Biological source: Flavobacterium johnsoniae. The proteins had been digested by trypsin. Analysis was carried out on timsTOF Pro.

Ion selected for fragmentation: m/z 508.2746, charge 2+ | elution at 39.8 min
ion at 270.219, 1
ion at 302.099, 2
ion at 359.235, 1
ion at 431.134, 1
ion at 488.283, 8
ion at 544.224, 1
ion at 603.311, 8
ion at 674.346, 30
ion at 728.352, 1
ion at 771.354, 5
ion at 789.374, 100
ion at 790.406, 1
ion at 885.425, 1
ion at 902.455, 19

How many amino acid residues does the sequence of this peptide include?
Residue count: 9.

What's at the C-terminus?
The residue is arginine (R).

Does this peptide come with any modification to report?
No, none.

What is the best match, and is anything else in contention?
IIDADELAR, probability 0.99

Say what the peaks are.
302.10 -> int DAD, 359.24 -> y3, 488.28 -> y4, 603.31 -> y5, 674.35 -> y6, 771.35 -> y7-H2O, 789.37 -> y7, 885.43 -> y8-NH3, 902.46 -> y8

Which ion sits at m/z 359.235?
You are looking at y3 at m/z 359.235, which corresponds to the last 3 residues (LAR), charge 1+.

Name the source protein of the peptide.
Acetyl-coenzyme A carboxylase carboxyl transferase subunit beta (accD, A5FJY2), residues 34 to 42.

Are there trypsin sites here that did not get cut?
No.